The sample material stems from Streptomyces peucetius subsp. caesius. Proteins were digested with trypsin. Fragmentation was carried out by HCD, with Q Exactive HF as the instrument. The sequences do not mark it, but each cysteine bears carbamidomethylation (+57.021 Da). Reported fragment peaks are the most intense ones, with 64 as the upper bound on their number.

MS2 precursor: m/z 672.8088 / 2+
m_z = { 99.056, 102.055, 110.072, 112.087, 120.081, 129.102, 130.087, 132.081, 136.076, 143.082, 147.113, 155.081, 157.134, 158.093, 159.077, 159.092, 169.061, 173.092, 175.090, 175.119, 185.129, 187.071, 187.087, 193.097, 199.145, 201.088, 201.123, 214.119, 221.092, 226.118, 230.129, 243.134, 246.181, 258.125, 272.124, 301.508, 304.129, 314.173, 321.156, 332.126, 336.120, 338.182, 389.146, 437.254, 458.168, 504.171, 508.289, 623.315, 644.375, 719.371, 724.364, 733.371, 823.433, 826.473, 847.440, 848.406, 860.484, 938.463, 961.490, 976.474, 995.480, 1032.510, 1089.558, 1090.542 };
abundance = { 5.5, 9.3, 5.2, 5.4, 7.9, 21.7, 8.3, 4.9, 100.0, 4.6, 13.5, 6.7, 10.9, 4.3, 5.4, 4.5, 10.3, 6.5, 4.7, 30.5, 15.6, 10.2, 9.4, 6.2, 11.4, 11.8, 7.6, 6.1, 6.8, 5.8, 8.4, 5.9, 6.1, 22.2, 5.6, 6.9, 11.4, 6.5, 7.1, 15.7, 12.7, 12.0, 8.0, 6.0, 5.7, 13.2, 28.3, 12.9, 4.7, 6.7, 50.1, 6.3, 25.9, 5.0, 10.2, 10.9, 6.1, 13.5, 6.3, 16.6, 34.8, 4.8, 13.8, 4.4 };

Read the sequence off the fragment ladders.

The precursor appears at m/z 672.8088 with charge 2+; its neutral mass is 1343.603 Da.

Starting from water plus a proton (19.018), the y series reads from the C-terminus:
y1 175.119: +156.101 = R
y2 338.182: +163.063 = Y
y3 437.254: +99.072 = V
y4 508.289: +71.035 = A
y5 623.315: +115.026 = D
y6 724.364: +101.049 = T
y7 823.433: +99.069 = V
y8 938.463: +115.030 = D
y9 995.480: +57.017 = G
From the end of the y ladder to the whole peptide (MH+): 349.13 = a gap, perhaps W + Y

So far the sequence reads [349.13]GDVTDAVYR, with masses in place of the unread parts.

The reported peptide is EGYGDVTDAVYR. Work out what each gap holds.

Gap 349.13 -> EGY (349.127)
The peptide's calculated mass is 1343.599 Da.

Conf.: confident
Ions assigned:
y1 +R	175.119
y2 +Y	338.182
y3 +V	437.254
y4 +A	508.289
y5 +D	623.315
y6 +T	724.364
y7 +V	823.433
y8 +D	938.463
y9 +G	995.480
b2 +EG	187.071
y1-NH3	158.093
y2-NH3	321.156
b2-H2O	169.061
b3-H2O	332.126
b4-H2O	389.146
b5-H2O	504.171
a1	102.055
a2	159.077
GY-CO internal	193.097
VT internal	201.123
GY internal	221.092
GDV internal	272.124
YGD internal	336.120
immonium R-NH3	112.087
immonium Y	136.076
Probably mixed in: LAEALDGDAELTK, charge 2, m/z 673.35; its peaks: y1 147.113, b2 185.129, b3 314.173, y7 733.371, y8 848.406, y9 961.490